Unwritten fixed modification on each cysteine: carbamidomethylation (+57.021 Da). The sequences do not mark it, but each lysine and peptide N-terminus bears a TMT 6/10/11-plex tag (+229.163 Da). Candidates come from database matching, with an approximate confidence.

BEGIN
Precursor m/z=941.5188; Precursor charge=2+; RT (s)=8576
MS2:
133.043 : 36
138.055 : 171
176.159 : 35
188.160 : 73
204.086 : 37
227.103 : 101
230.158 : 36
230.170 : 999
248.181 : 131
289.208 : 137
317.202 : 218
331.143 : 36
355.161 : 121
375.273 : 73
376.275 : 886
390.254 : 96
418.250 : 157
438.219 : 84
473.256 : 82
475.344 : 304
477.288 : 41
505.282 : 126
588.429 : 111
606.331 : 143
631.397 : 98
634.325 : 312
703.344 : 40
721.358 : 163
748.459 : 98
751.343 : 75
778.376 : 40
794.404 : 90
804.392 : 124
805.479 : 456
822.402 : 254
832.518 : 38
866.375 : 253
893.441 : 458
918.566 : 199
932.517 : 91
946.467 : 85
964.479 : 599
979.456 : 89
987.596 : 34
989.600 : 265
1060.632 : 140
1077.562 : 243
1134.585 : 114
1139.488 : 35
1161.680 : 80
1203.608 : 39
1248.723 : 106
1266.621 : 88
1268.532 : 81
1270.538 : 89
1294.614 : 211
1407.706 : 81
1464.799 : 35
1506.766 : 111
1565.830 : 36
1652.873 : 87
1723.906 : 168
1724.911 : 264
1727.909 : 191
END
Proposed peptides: {"STSESTAALGCLVK": "very strong"}
Modified residues: only the fixed ones
Formula: C74[13C]8H142N18[15N]2O27S
Monoisotopic mass: 1881.0283 Da
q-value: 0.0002
Residues whose order the peaks leave open: none
Peaks accounted for:
230.170	cleaved tag
376.275	y1
964.479	b8
893.441	b7
805.479	y5
634.325	b4
475.344	y2
989.600	y7
822.402	b6
1077.562	b9
317.202	b1
1294.614	b11
918.566	y6
721.358	b5
418.250	b2
606.331	a4
1060.632	y8
289.208	a1
505.282	b3
804.392	b6-18
1134.585	b10
588.429	y3
1506.766	b13
1248.723	y10
748.459	y4
390.254	a2
932.517	prec-18^2+
794.404	a6
1266.621	a11
946.467	b8-18
1407.706	b12
1161.680	y9
477.288	a3
703.344	b5-18
133.043	imm C(cam)
1565.830	y13
331.143	internal LGC
1464.799	y12

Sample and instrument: Derived from Homo sapiens. Enzyme: trypsin. Instrument = Q Exactive; fragmentation = HCD.